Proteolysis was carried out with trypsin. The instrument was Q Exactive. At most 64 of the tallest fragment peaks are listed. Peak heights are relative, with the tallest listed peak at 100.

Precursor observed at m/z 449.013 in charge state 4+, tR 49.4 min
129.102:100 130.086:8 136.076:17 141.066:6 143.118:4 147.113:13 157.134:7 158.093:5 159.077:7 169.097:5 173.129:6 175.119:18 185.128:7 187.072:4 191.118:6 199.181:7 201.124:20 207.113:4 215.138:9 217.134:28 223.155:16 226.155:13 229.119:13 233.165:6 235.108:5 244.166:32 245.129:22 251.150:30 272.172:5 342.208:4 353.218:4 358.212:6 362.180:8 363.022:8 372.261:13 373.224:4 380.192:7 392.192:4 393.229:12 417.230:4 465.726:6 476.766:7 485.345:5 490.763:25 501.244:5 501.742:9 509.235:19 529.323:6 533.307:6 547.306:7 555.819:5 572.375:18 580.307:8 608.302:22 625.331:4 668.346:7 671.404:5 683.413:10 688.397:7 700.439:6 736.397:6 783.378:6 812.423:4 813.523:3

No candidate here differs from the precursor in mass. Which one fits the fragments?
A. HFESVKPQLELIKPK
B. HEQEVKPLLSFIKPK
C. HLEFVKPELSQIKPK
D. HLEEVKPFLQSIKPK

Answer: D

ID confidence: firm, 99%
Ions assigned: 129.102 (y1-H2O), 130.086 (y1-NH3), 147.113 (y1), 223.155 (a2), 226.155 (y2-H2O), 244.166 (y2), 251.150 (b2), 342.208 (y6-NH3^2), 353.218 (y9^3), 358.212 (int. PFL), 362.180 (b3-H2O), 372.261 (y3), 373.224 (int. KPF), 380.192 (b3), 417.230 (b7^2), 485.345 (y4), 490.763 (b8^2), 509.235 (b4), 529.323 (y9^2), 547.306 (b9^2), 572.375 (y5), 580.307 (a5), 608.302 (b5), 683.413 (y6-NH3), 700.439 (y6), 736.397 (b6), 813.523 (y7)